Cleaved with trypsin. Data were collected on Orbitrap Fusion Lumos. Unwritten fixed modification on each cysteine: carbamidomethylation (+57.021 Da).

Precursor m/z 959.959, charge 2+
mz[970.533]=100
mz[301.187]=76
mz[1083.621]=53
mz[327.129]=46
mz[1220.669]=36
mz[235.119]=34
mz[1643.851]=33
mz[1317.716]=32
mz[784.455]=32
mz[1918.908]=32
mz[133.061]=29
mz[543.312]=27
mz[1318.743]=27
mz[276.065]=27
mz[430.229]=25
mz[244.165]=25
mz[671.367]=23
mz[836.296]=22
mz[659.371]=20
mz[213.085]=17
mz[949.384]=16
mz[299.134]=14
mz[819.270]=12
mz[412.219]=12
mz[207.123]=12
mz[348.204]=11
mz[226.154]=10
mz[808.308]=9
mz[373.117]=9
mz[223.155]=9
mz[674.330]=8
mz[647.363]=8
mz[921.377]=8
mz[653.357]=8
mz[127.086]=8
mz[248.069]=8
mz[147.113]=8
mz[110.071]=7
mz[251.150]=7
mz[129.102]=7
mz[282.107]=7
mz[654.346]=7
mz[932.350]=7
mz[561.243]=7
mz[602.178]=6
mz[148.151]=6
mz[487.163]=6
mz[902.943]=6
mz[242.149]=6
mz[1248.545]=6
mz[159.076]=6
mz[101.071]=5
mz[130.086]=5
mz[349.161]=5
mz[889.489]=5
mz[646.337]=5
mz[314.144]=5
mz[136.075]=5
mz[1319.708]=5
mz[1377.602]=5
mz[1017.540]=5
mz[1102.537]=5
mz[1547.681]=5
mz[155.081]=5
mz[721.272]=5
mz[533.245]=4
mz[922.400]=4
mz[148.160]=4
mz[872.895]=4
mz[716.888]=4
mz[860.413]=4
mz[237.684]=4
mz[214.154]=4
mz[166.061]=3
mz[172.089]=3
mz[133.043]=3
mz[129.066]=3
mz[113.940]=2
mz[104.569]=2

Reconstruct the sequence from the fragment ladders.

Precursor: m/z 959.959; charge: 2+; neutral mass: 1917.903 Da.

The y ladder begins at 19.018 (water plus a proton) and is read from the C-terminus:
y1 147.113: +128.095 = K
y2 244.165: +97.052 = P
y3 301.187: +57.022 = G
y4 430.229: +129.042 = E
y5 543.312: +113.083 = L/I
y6 671.367: +128.055 = Q
y7 784.455: +113.088 = L/I
y8 970.533: +186.078 = W
y9 1083.621: +113.088 = L/I
y10 1220.669: +137.048 = H
y11 1317.716: +97.047 = P
y? 1643.851: +326.135 = maybe Y + Y
Whole peptide (MH+) minus the last y ion: 275.06 = a gap that fits C(+57.02) + D (order open)

From a start of one proton (1.007), the b ions read from the N-terminal end:
b2 276.065: +275.058 = a gap that fits C(+57.02) + D (order open)
b3 373.117: +97.052 = P
b? 836.296: +463.179 = unidentified residues
b? 949.384: +113.088 = L/I
b? 1248.545: +299.161 = a gap that fits L/I + W (order open)

Across the two ladders, b 373.117 to the complement of y 1317.716: 229.09 = a gap that fits D + N (order open)

These steps get as far as [gap 275.058]P[gap 229.09]PHLWLQLEGPK, leaving the gaps open. Read L as L or I.

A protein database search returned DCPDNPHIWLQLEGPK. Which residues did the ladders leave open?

275.058 = DC[Carbamidomethyl] (calculated 275.058)
229.09 = DN (calculated 229.070)
Total: 1917.904 Da calculated, 1917.903 Da from the precursor.

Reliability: 98%
Fragment matches: {"101.071": "Q immonium", "110.071": "H immonium", "127.086": "int(GP-CO)", "129.102": "y1-H2O", "130.086": "y1-NH3", "133.043": "C(cam) immonium", "147.113": "y1", "155.081": "int(GP)", "207.123": "int(PH-CO)", "213.085": "int(PD)", "214.154": "int(LQ-CO)", "223.155": "int(HI-CO)", "226.154": "y2-H2O", "235.119": "int(PH)", "242.149": "int(LQ)", "244.165": "y2", "248.069": "a2", "251.150": "int(HI)", "276.065": "b2", "301.187": "y3", "327.129": "int(PDN)", "348.204": "int(PHI)", "349.161": "int(NPH)", "373.117": "b3", "412.219": "y4-H2O", "430.229": "y4", "487.163": "int(CPDN)", "543.312": "y5", "561.243": "int(PDNPH)", "647.363": "int(PHIWL)", "653.357": "y6-H2O", "654.346": "y6-NH3", "659.371": "y11++", "671.367": "y6", "784.455": "y7", "808.308": "a7", "819.270": "b7-NH3", "836.296": "b7", "932.350": "b8-NH3", "949.384": "b8", "970.533": "y8", "1083.621": "y9", "1220.669": "y10", "1248.545": "b10", "1317.716": "y11", "1643.851": "y14", "1918.908": "precursor"}